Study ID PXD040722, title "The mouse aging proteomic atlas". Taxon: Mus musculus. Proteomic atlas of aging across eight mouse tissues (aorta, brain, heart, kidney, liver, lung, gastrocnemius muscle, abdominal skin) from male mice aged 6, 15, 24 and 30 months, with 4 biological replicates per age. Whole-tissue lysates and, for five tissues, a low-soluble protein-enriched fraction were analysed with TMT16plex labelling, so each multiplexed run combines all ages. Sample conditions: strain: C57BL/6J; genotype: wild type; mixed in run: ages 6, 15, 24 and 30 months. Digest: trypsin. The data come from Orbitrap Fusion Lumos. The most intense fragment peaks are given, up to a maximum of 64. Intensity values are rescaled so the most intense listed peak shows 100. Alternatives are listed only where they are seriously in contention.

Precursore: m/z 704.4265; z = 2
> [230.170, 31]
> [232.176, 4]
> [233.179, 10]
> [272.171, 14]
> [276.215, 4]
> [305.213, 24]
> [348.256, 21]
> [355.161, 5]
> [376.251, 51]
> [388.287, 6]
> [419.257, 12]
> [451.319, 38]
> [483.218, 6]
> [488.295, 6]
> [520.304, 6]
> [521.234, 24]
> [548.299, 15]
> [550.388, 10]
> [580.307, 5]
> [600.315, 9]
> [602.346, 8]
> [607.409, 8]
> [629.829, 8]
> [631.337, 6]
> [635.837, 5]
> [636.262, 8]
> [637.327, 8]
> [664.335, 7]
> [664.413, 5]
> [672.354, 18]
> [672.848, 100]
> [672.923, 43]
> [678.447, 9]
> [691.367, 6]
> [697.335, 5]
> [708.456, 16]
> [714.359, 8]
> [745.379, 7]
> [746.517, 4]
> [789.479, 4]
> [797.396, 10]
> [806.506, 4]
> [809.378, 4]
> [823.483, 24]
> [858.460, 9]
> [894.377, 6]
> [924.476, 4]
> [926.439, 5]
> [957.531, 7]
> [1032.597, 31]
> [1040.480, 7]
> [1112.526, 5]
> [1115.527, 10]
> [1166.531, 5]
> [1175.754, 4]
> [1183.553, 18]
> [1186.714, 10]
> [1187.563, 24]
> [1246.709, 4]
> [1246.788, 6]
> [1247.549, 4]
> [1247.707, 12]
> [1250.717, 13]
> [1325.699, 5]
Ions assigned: 451.319 -> y1 | 550.388 -> y2 | 678.447 -> y3 | 806.506 -> y4 | 1032.597 -> y6 | 376.251 -> b1 | 602.346 -> b3 | 858.460 -> b5 | 957.531 -> b6 | 789.479 -> y4-NH3 | 348.256 -> a1 | 355.161 -> int PEQ | 483.218 -> int PEQQ | 305.213 -> intact tag
Sequences that fit:
1. (+304.21)-APEQQVK(+304.21) [0.98]
PTMs: a TMTpro tag on the N-terminus and a TMTpro tag on K7
Formula: C50[13C]14H108N12[15N]4O18
Calculated mass: 1406.8379 Da
Precursor error: +0.4 ppm
Intensity explained: 28%
Bonds covered: 5 of 6
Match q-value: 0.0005
Source protein: Triple functional domain protein (Trio, Q0KL02)
Location: 1104-1110
Neutral mass: 1406.838 Da